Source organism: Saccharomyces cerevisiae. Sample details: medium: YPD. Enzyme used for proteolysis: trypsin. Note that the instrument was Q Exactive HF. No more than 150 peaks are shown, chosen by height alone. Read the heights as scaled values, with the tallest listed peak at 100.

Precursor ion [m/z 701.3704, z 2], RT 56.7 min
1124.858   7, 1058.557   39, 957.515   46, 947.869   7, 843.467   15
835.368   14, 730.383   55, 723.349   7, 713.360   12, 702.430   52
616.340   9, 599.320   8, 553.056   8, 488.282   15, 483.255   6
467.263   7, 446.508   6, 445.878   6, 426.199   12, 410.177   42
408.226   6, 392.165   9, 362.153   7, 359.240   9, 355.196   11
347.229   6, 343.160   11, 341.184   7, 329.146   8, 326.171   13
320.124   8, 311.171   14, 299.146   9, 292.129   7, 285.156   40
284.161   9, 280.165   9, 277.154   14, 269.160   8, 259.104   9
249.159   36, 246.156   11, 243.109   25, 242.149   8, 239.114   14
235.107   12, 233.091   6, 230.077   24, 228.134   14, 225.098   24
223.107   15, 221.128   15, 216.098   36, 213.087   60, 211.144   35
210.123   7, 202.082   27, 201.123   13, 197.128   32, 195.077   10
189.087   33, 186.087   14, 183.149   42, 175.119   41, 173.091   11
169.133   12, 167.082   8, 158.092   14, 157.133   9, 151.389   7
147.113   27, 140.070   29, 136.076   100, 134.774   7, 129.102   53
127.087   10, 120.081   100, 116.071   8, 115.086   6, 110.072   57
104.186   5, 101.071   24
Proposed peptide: ETLTNLNQELAR (0.99)
PTMs: none
Precursor mass error: +0.2 ppm
Explained intensity: 23%
Cleavages seen: 9 of 11
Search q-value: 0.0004
Protein: Autophagy-related protein 11 (ATG11, Q12527)
Position in protein: 750-761
Precursor neutral mass: 1400.726 Da
Peak assignments:
- 175.119: y1
- 246.156: y2
- 359.240: y3
- 488.282: y4
- 616.340: y5
- 730.383: y6
- 843.467: y7
- 957.515: y8
- 1058.557: y9
- 158.092: y1-17
- 599.320: y5-17
- 713.360: y6-17
- 213.087: b2-18
- 326.171: b3-18
- 101.071: immonium Q